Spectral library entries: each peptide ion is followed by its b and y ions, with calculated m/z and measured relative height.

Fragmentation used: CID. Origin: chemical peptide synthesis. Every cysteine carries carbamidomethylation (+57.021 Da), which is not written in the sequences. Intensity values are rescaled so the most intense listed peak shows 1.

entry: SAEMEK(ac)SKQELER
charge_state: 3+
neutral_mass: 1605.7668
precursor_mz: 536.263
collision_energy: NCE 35
ions:
- [159.076, 0.03, "b2"]
- [288.119, 0.05, "b3"]
- [304.162, 0.02, "y2"]
- [337.677, 0.03, "y5++"]
- [401.725, 0.03, "y6++"]
- [417.246, 0.06, "y3"]
- [419.159, 0.02, "b4"]
- [445.241, 0.04, "y7++"]
- [467.221, 0.19, "b8++"]
- [530.293, 0.13, "y8++"]
- [546.288, 0.07, "y4"]
- [548.202, 0.02, "b5"]
- [594.815, 0.14, "y9++"]
- [595.772, 0.04, "b10++"]
- [652.314, 0.03, "b11++"]
- [660.335, 0.36, "y10++"]
- [674.347, 0.25, "y5"]
- [716.835, 0.02, "b12++"]
- [718.308, 0.03, "b6"]
- [724.856, 1.00, "y11++"]
- [760.375, 0.03, "y12++"]
- [805.340, 0.04, "b7"]
- [933.435, 0.02, "b8"]

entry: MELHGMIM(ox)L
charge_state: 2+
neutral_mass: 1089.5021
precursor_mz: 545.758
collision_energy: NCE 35
ions:
- [261.090, 0.09, "b2"]
- [279.137, 0.15, "y2"]
- [374.174, 0.05, "b3"]
- [392.221, 0.09, "y3"]
- [406.693, 0.02, "b7++"]
- [415.717, 0.02, "y7++"]
- [480.238, 1.00, "y8++"]
- [511.233, 0.07, "b4"]
- [523.262, 0.23, "y4"]
- [580.283, 0.03, "y5"]
- [699.295, 0.10, "b6"]
- [717.342, 0.06, "y6"]
- [812.379, 0.26, "b7"]
- [830.426, 0.09, "y7"]
- [959.469, 0.14, "y8"]

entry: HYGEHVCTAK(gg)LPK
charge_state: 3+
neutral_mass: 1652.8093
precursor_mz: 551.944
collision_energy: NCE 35
ions:
- [179.128, 0.04, "y3++"]
- [179.579, 0.01, "b3++"]
- [244.166, 0.29, "y2"]
- [300.197, 0.06, "y4++"]
- [301.130, 0.34, "b2"]
- [312.630, 0.59, "b5++"]
- [357.250, 0.13, "y3"]
- [358.151, 0.11, "b3"]
- [362.164, 0.28, "b6++"]
- [386.240, 0.06, "y6++"]
- [442.179, 0.45, "b7++"]
- [466.255, 0.47, "y7++"]
- [487.194, 0.37, "b4"]
- [492.703, 0.13, "b8++"]
- [515.789, 1.00, "y8++"]
- [528.222, 0.35, "b9++"]
- [584.319, 0.07, "y9++"]
- [599.388, 0.19, "y4"]
- [624.253, 0.77, "b5"]
- [649.291, 0.33, "b10++"]
- [670.425, 0.32, "y5"]
- [677.351, 0.72, "y11++"]
- [705.833, 0.87, "b11++"]
- [723.321, 0.23, "b6"]
- [754.359, 0.20, "b12++"]
- [758.882, 0.68, "y12++"]
- [771.472, 0.54, "y6"]
- [883.352, 0.06, "b7"]
- [931.503, 0.49, "y7"]
- [984.399, 0.02, "b8"]
- [1030.571, 0.05, "y8"]
- [1055.436, 0.08, "b9"]

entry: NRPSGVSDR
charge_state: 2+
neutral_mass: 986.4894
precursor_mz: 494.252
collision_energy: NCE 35
ions:
- [175.119, 0.39, "y1"]
- [267.138, 0.03, "y5++"]
- [271.151, 0.27, "b2"]
- [290.146, 0.02, "y2"]
- [349.683, 0.02, "b7++"]
- [359.180, 0.21, "y7++"]
- [377.178, 0.05, "y3"]
- [407.196, 0.09, "b8++"]
- [437.230, 0.05, "y8++"]
- [455.236, 0.05, "b4"]
- [476.246, 0.11, "y4"]
- [512.258, 0.04, "b5"]
- [533.268, 0.05, "y5"]
- [611.326, 0.13, "b6"]
- [620.300, 0.05, "y6"]
- [698.358, 0.06, "b7"]
- [717.353, 1.00, "y7"]
- [813.385, 0.90, "b8"]

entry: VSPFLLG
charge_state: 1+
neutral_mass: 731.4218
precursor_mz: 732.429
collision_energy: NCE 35
ions:
- [431.229, 0.02, "b4"]
- [544.313, 0.18, "b5"]
- [546.329, 1.00, "y5"]
- [657.397, 0.51, "b6"]

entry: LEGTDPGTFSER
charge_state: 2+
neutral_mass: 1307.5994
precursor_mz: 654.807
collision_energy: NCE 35
ions:
- [243.134, 0.12, "b2"]
- [300.155, 0.02, "b3"]
- [304.162, 0.01, "y2"]
- [391.194, 0.06, "y3"]
- [397.196, 0.06, "y7++"]
- [401.203, 0.04, "b4"]
- [454.709, 0.02, "y8++"]
- [516.230, 0.45, "b5"]
- [533.744, 0.08, "y10++"]
- [538.262, 0.09, "y4"]
- [598.265, 0.04, "y11++"]
- [613.283, 0.06, "b6"]
- [639.310, 0.06, "y5"]
- [670.304, 0.01, "b7"]
- [696.331, 0.04, "y6"]
- [771.352, 0.05, "b8"]
- [793.384, 1.00, "y7"]
- [908.411, 0.17, "y8"]
- [918.420, 0.03, "b9"]
- [1009.458, 0.04, "y9"]
- [1066.480, 0.28, "y10"]
- [1134.495, 0.01, "b11"]

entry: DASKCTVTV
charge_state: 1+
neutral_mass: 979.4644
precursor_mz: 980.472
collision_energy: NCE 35
ions:
- [402.198, 0.03, "b4"]
- [562.229, 0.18, "b5"]
- [579.281, 0.04, "y5"]
- [663.277, 0.09, "b6"]
- [707.376, 0.06, "y6"]
- [762.345, 1.00, "b7"]
- [794.408, 0.10, "y7"]
- [863.393, 0.40, "b8"]
- [865.445, 0.12, "y8"]

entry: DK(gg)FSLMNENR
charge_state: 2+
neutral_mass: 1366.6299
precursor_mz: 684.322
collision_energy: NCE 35
ions:
- [289.162, 0.14, "y2"]
- [358.172, 0.22, "b2"]
- [418.204, 0.13, "y3"]
- [418.702, 0.02, "b6++"]
- [505.241, 0.44, "b3"]
- [505.740, 0.08, "y8++"]
- [532.247, 0.46, "y4"]
- [592.273, 0.13, "b4"]
- [626.809, 0.26, "y9++"]
- [663.288, 0.56, "y5"]
- [705.357, 0.18, "b5"]
- [776.372, 0.30, "y6"]
- [836.397, 0.22, "b6"]
- [863.404, 0.83, "y7"]
- [950.440, 0.05, "b7"]
- [1010.472, 1.00, "y8"]
- [1079.483, 0.10, "b8"]
- [1193.526, 0.03, "b9"]

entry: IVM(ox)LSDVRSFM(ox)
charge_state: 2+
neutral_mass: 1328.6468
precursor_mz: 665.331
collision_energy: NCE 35
ions:
- [213.160, 0.04, "b2"]
- [313.122, 0.14, "y2"]
- [328.165, 0.02, "y5++"]
- [360.195, 0.48, "b3"]
- [385.679, 0.02, "y6++"]
- [400.154, 0.09, "y3"]
- [429.195, 0.06, "y7++"]
- [465.758, 0.02, "b8++"]
- [473.279, 0.17, "b4"]
- [509.273, 0.02, "b9++"]
- [556.255, 0.46, "y4"]
- [559.254, 1.00, "y9++"]
- [560.311, 0.15, "b5"]
- [582.808, 0.12, "b10++"]
- [608.789, 0.32, "y10++"]
- [655.323, 0.22, "y5"]
- [675.338, 0.07, "b6"]
- [770.350, 0.49, "y6"]
- [774.407, 0.20, "b7"]
- [857.382, 0.90, "y7"]
- [930.508, 0.21, "b8"]
- [970.466, 0.68, "y8"]
- [1017.540, 0.11, "b9"]
- [1117.502, 0.35, "y9"]
- [1164.608, 0.33, "b10"]